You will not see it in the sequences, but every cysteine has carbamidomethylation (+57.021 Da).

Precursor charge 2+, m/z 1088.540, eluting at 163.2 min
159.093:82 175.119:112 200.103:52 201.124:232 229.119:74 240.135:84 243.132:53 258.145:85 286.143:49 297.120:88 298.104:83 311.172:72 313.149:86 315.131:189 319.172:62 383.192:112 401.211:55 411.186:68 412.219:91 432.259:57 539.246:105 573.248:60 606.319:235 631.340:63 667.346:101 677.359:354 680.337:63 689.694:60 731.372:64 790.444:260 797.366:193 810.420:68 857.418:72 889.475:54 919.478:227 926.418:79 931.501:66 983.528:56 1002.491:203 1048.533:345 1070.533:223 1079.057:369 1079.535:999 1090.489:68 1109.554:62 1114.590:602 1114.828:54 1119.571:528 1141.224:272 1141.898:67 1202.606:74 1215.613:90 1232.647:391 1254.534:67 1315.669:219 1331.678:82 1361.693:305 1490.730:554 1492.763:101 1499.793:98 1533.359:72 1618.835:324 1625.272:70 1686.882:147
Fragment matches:
175.119 y1
319.172 y3
432.259 y4
606.319 y6
677.359 y7
790.444 y8
919.478 y9
1048.533 y10
1119.571 y11
1232.647 y12
1361.693 y13
1490.730 y14
1618.835 y15
200.103 b2
315.131 b3
1215.613 y12-NH3
297.120 b3-H2O
298.104 b3-NH3
411.186 b4-NH3
539.246 b5-H2O
667.346 b6-H2O
797.366 b7-NH3
926.418 b8-NH3
1109.554 b10-H2O
1079.535 prec-NH3 2+
201.124 internal SL
229.119 internal DL
240.135 internal EK-H2O
243.132 internal LE
258.145 internal EK
Peptide candidates: {"QADLEKEELAEELASSLSGR isolated at M+1": 0.90}
PTMs: none; Backbone bonds with an ion: 15 of 19; Protein match: Myosin-11 (MYH11, P35749); Location: 1705-1724; Species: Homo sapiens; Neutral mass: 2175.065 Da (M+1 peak); Residues the ladder does not order: Q1-A2, L4-E5, S18-G19

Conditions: The sample material stems from Homo sapiens. Conditions of this sample: material: colon mucosa biopsy (sigmoid); clinical group: ulcerative colitis (non-inflamed tissue); method: nanoLC C18, Q Exactive Plus, positive DDA, label-free. Peptides were generated by digestion with trypsin. Acquired with HCD fragmentation.